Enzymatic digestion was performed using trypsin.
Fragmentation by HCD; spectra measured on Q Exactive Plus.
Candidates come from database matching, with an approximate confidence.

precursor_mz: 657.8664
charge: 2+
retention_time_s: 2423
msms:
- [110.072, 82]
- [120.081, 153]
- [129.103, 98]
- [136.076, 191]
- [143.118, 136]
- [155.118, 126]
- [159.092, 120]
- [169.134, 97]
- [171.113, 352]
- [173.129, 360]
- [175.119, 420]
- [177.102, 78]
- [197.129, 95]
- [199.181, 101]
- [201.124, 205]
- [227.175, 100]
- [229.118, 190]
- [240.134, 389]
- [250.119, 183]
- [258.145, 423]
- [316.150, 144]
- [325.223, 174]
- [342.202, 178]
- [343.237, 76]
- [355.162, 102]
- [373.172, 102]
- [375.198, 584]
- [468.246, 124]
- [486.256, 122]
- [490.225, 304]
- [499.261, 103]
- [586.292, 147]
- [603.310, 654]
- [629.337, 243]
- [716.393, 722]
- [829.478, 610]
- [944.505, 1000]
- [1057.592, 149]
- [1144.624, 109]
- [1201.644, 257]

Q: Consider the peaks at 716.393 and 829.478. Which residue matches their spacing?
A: Here the gap is 113.085, a match for leucine or isoleucine (L/I) with its residue mass of 113.084.

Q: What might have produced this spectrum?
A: LGSIDLLLDAER 99%

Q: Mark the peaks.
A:
ion	m/z
y1 +R	175.12
y3 +AE	375.20
y4 +D	490.23
y5 +L	603.31
y6 +L	716.39
y7 +L	829.48
y8 +D	944.51
y9 +I	1057.59
y10 +S	1144.62
y11 +G	1201.64
b2 +LG	171.11
b3 +S	258.15
b5 +ID	486.26
b3-H2O	240.13
b5-H2O	468.25
a2	143.12
internal-SI-CO	173.13
internal-LL-CO	199.18
internal-SI	201.12
internal-LL	227.18
internal-ID	229.12
internal-SID	316.15
internal-IDL	342.20
internal-GSID	373.17